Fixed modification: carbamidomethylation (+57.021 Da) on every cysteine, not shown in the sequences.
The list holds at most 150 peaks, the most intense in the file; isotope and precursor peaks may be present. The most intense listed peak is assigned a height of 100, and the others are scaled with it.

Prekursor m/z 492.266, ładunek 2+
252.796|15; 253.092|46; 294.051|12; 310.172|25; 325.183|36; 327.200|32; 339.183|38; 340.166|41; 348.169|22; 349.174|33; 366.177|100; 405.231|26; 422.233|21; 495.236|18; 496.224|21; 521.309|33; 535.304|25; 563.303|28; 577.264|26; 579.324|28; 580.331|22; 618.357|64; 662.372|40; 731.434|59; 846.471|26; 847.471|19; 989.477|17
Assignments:
422.233	y3 +QFK
521.309	y4 +V
618.357	y5 +P
731.434	y6 +I
846.471	y7 +D
253.092	b2 +HD
366.177	b3 +I
348.169	b3-H2O
325.183	int(PVQ)
847.471	y7 13C
First choice: HDIPVQFK [almost certain]
Mods: none
Intensity explained: 49%
Precursor neutral mass: 982.517 Da

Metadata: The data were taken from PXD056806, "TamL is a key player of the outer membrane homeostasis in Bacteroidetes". Source species: Flavobacterium johnsoniae. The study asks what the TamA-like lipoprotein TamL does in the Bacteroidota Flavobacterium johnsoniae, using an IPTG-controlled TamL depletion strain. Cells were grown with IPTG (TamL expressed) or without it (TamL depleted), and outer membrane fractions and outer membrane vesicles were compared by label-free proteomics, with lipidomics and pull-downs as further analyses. Experimental condition: medium: CYE medium. The enzyme used for digestion was trypsin. Run on timsTOF Pro.